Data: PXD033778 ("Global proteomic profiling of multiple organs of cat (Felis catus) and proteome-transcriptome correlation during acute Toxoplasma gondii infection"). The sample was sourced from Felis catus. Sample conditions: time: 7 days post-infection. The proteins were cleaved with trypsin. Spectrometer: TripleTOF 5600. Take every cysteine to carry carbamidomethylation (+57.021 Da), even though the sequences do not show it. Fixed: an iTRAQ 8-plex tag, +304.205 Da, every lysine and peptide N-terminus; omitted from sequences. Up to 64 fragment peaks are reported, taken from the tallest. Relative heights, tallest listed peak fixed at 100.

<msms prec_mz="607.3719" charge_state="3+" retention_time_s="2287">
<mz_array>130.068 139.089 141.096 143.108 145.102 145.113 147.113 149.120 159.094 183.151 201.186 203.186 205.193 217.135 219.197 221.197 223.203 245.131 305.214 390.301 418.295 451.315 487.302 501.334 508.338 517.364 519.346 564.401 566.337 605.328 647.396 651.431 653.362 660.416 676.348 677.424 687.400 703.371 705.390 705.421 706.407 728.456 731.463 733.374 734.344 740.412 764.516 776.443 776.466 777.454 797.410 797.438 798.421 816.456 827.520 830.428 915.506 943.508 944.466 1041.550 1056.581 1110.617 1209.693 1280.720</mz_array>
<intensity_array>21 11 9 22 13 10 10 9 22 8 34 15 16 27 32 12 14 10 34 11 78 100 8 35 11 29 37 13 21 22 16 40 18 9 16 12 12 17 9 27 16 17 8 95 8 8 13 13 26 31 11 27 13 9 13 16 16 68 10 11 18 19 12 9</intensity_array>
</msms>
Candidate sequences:
  GQDAGPLLISLK	confident
Monoisotopic mass: 1819.1029 Da
Share of listed intensity explained: 30%
Bonds covered: 8 of 11
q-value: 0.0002
Protein: Coronin (CORO1A, A0ABI7ZW73)
Residues: 382-393
Residues the ladder does not order: G1-A4
Peak labels: 451.315 (y1) | 564.401 (y2) | 651.431 (y3) | 764.516 (y4) | 676.348 (b4) | 733.374 (b5) | 830.428 (b6) | 943.508 (b7) | 1056.581 (b8) | 305.214 (intact tag)